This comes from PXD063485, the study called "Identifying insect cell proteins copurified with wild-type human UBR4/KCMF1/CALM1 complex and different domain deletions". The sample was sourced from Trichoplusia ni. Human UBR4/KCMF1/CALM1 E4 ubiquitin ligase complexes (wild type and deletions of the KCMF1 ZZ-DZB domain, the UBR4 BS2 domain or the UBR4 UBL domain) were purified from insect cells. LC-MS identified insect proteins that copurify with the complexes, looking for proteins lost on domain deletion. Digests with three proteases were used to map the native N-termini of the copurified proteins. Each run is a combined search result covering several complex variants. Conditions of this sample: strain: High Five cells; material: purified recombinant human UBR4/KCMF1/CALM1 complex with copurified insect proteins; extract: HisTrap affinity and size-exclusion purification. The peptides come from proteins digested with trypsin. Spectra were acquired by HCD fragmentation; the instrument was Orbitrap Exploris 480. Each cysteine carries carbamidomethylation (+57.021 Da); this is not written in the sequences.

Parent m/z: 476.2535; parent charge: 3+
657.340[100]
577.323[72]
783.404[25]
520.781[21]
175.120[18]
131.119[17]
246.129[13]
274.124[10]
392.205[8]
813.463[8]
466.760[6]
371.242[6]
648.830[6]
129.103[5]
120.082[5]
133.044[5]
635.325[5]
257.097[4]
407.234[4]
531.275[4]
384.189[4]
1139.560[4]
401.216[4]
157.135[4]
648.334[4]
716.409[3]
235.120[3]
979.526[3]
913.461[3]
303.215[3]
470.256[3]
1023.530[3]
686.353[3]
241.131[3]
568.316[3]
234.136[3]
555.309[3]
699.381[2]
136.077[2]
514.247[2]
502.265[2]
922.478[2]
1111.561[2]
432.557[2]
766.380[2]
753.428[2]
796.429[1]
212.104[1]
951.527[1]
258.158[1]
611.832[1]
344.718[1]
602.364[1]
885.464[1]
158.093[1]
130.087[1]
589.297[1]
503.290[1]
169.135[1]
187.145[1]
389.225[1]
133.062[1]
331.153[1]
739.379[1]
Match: ICLTRPPSTPER (firm, 99%)
Mods: only the fixed ones
Chemical formula: C60H103N19O19S
Theoretical neutral mass: 1425.7398 Da
Matched intensity: 73%
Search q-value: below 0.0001
Organism: Trichoplusia ni
Stretches of unproven order: P10-E11
Interpreted peaks:
657.340[100] (y11++)
577.323[72] (y10++)
783.404[25] (y7+)
520.781[21] (y9++)
175.120[18] (y1+)
131.119[17] (?)
246.129[13] (a2+)
274.124[10] (b2+)
392.205[8] (y7++)
813.463[8] (?)
466.760[6] (?)
371.242[6] (int. LTR)
648.830[6] (y11-NH3++)
129.103[5] (?)
120.082[5] (?)
133.044[5] (Imm-C(cam))
635.325[5] (?)
257.097[4] (?)
407.234[4] (?)
531.275[4] (int. CLTR)
384.189[4] (y3-NH3+)
1139.560[4] (?)
401.216[4] (y3+)
157.135[4] (?)
648.334[4] (y11-H2O++)
716.409[3] (?)
235.120[3] (?)
979.526[3] (?)
913.461[3] (?)
303.215[3] (?)
470.256[3] (y8++)
1023.530[3] (y9-NH3+)
686.353[3] (y6+)
241.131[3] (?)
568.316[3] (y10-H2O++)
234.136[3] (?)
555.309[3] (?)
699.381[2] (?)
136.077[2] (?)
514.247[2] (?)
502.265[2] (y4+)
922.478[2] (y8-NH3+)
1111.561[2] (?)
432.557[2] (?)
766.380[2] (y7-NH3+)
753.428[2] (?)
796.429[1] (?)
212.104[1] (?)
951.527[1] (?)
258.158[1] (int. TR)
611.832[1] (?)
344.718[1] (?)
602.364[1] (?)
885.464[1] (?)
158.093[1] (y1-NH3+)
130.087[1] (?)
589.297[1] (y5+)
503.290[1] (?)
169.135[1] (?)
187.145[1] (?)
389.225[1] (?)
133.062[1] (?)
331.153[1] (?)
739.379[1] (?)